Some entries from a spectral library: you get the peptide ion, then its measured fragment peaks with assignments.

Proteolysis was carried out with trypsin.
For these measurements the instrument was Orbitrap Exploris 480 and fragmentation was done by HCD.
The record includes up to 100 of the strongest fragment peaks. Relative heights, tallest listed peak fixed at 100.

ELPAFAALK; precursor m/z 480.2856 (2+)
102.056 4 a1
110.072 4
120.082 16 Imm-F
129.103 15 y1-H2O
130.087 5 y1-NH3
136.077 5
141.103 10 PA-CO internal
143.120 3
147.113 16 y1
169.099 12 PA internal
173.093 4
173.130 10
175.120 4
186.126 3
197.129 16
201.126 4
215.140 66 a2
225.125 5 b2-H2O
243.136 7 b2
260.198 4 y2
290.151 4 AFA internal
302.697 3
311.171 3
316.167 8 PAF internal
322.178 6 b3-H2O
331.237 5 y3
343.175 11
359.220 100 y7++
361.193 3
387.206 11 PAFA internal
402.274 9 y4
419.244 6
430.247 7
446.267 3
456.258 17
458.243 22 PAFAA internal
539.284 3
541.346 4
545.333 3
549.343 27 y5
569.343 11
571.324 7 PAFAAL internal
620.380 38 y6
645.402 4
716.534 3
717.434 66 y7
718.314 3
760.442 9
780.451 4
785.201 3
828.331 3
Posterior probability: 99%

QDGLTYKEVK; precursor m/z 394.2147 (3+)
101.071 14 a1
102.056 13 Imm-E
104.054 8
104.397 5
109.612 6
110.072 19
120.082 10
127.088 14
129.068 6
129.103 100 y1-H2O
130.087 24 y1-NH3
131.975 6
136.076 49 Imm-Y
139.051 7
143.118 40 GL-CO internal
147.114 47 y1
151.946 6
155.082 9
164.655 6
171.115 11 GL internal
173.129 10
175.120 18
181.063 26
197.094 18
199.073 13
199.179 7
201.124 11
212.104 12
227.068 19 b2-NH3
228.137 7
233.162 6
237.126 22
240.137 5
246.156 9
246.182 36 y2
258.152 9
270.400 7
271.843 6
291.377 6
333.695 9 y5++
351.168 11
357.215 25 y3-H2O
361.200 9
369.178 11
375.221 14 y3
382.535 7
384.221 52 y6++
388.212 24 precursor-H2O+++
388.543 28 precursor-NH3+++
396.187 10 b4-H2O
418.220 14
441.265 8
446.235 8
450.218 7
469.275 19 y8++
479.226 8
480.212 8
485.317 8 y4-H2O
490.255 11
491.761 8
492.250 10
497.238 7 b5-H2O
498.228 8 b5-NH3
503.320 39 y4
511.252 9
522.252 9
526.787 13 y9++
547.307 12
559.319 17
621.323 8
666.388 30 y5
677.328 9
692.357 10
711.889 7
767.437 39 y6
Posterior probability: 99%

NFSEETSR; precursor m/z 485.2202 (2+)
102.056 1 Imm-E
120.081 28 Imm-F
129.103 2
130.066 6
175.088 5
175.119 4 y1
207.114 2 FS-CO internal
216.114 1
217.100 11 FS-H2O internal
234.125 51 a2
235.107 2 FS internal
235.134 3
245.095 5 b2-NH3
245.123 1 y2-NH3
255.078 1
262.120 11 b2
262.153 3 y2
315.099 2
331.143 1 b3-H2O
332.128 1 b3-NH3
346.127 1 SEE internal
349.152 2 b3
363.201 9 y3
419.192 1 y7-H2O++
433.191 6
438.180 1
459.190 2
467.702 2
468.193 8
474.233 1 y4-H2O
476.217 1 precursor-H2O++
476.710 2 precursor-NH3++
492.244 15 y4
603.277 5 y5-H2O
621.287 24 y5
690.307 8 y6-H2O
708.319 100 y6
718.301 2
729.391 2
847.362 1
855.385 5 y7
865.375 20
Posterior probability: 99%

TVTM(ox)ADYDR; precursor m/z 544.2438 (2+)
101.072 10
110.072 6
127.087 3
129.103 45
143.119 54
143.132 4
147.114 10
155.083 7
157.099 4
159.114 4
173.129 100 a2
173.147 5
175.120 42 y1
187.109 4
199.182 13
201.124 31 b2
214.055 8
249.094 6
256.205 4
258.146 4
273.122 4 y2-NH3
277.468 4
284.165 3 b3-H2O
290.149 15 y2
301.192 3
302.173 4 b3
388.147 6
403.179 4
404.232 4
411.215 9
412.187 12 y7-CH4SO++
423.727 4
444.184 12 y7++
453.209 16 y3
467.758 10
485.223 4
487.275 4
494.234 4
501.282 31
503.239 6
509.272 16
527.286 8
534.787 6
535.260 11
568.243 10 y4
616.306 8
639.275 43 y5
676.334 4
679.307 68
679.447 4
722.317 9 y6-CH4SO
730.354 7
747.365 7
774.403 9
780.335 4 b7-H2O
786.321 11 y6
787.375 20
799.447 6
821.417 5
823.359 41 y7-CH4SO
829.388 4
830.456 5
845.448 5
846.458 9
862.396 24
887.363 37 y7
888.410 28
901.443 4
914.469 10
934.521 4
975.502 7
Posterior probability: 99%

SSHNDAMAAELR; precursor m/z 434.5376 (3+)
102.056 3 Imm-E
104.053 53 Imm-M
106.050 1
110.072 7 Imm-H
115.087 8 AA-CO internal
127.087 2
129.103 15
130.068 2
130.088 4
136.077 2
143.082 7 AA internal
147.114 7
156.115 2
158.093 5 y1-NH3
159.093 3
173.093 4 AE-CO internal
175.091 4 AM-CO internal
175.120 15 y1
201.089 4 AE internal
203.087 3 AM internal
225.099 2 SH internal
235.113 2
244.646 3 y4++
247.147 2
252.112 2 HN internal
271.104 5 b5++
271.179 7 y2-NH3
272.125 3 AAE internal
275.111 2
276.158 2
280.166 2 y5++
284.113 9
288.205 38 y2
290.113 9
292.626 18
294.122 3 b3-H2O
297.619 3 b6-H2O++
301.119 1
306.162 2
306.625 4 b6++
312.132 4 b3
314.116 3
325.142 2
325.632 8
334.146 9
338.148 1
360.517 1
367.140 4 HND internal
382.211 2
399.239 4 y3-H2O
400.227 2
407.195 2
417.249 27 y3
418.186 2
425.684 1
426.203 18
438.177 4 HNDA internal
452.191 2
454.173 3 SHND internal
462.237 5
465.175 1
471.262 2 y4-NH3
488.285 62 y4
488.377 2
505.181 2
523.192 6 b5-H2O
524.185 3
525.202 3
535.193 2
541.203 25 b5
542.303 2
543.292 1
553.194 1
559.235 1
559.323 100 y5
560.218 2
566.227 1
567.223 3
569.211 1
569.313 1
576.226 2
577.271 7
579.220 2
584.247 9 a6
594.228 11 b6-H2O
595.216 10 b6-NH3
612.241 66 b6
638.260 2
667.281 3
683.278 4
690.363 18 y6
692.356 1
694.324 1
715.286 3 a7
722.315 2
725.268 3 b7-H2O
726.258 3 b7-NH3
740.329 23
743.281 17 b7
814.316 5 b8
Posterior probability: 99%